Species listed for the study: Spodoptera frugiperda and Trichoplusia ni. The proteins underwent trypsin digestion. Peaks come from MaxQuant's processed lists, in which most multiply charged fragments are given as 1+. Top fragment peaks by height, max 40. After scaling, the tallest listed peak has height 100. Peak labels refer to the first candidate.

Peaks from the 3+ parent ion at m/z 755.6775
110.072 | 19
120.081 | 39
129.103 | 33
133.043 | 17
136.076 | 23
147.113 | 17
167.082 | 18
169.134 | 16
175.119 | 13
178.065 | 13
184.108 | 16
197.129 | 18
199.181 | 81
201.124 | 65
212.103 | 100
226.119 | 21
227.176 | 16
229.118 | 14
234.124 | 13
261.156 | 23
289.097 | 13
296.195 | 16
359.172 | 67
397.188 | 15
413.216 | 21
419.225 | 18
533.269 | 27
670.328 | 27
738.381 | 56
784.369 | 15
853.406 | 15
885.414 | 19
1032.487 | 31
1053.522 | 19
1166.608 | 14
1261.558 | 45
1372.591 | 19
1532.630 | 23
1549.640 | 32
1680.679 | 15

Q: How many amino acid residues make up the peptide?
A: 21 residues.

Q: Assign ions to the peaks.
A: y1 147.113; y3 261.156; y5 419.225; y6 533.269; y7 670.328; y8 784.369; y9 885.414; y10 1032.487; y13 1261.558; y15 1549.640; y16 1680.679; b2 227.176; y1-H2O 129.103; y14-NH3 1372.591; y15-NH3 1532.630; a2 199.181; internal PN-CO 184.108; internal PN 212.103; internal C[Carbamidomethyl]Q 289.097; internal PNF 359.172; H immonium 110.072; F immonium 120.081; C(cam) immonium 133.043

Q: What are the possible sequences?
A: IIPNFMC[Carbamidomethyl]QGGDFTNHNGTGGK 99%

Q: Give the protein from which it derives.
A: Peptidyl-prolyl cis-trans isomerase (LOC118278536, A0A9R0DHY8, Spodoptera frugiperda), residues 83 to 103 (not unique: other genes encoding it, 2).

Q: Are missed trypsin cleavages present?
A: No missed cleavages.

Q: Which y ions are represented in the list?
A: y1, y3, y5, y6, y7, y8, y9, y10, y13, y15 and y16.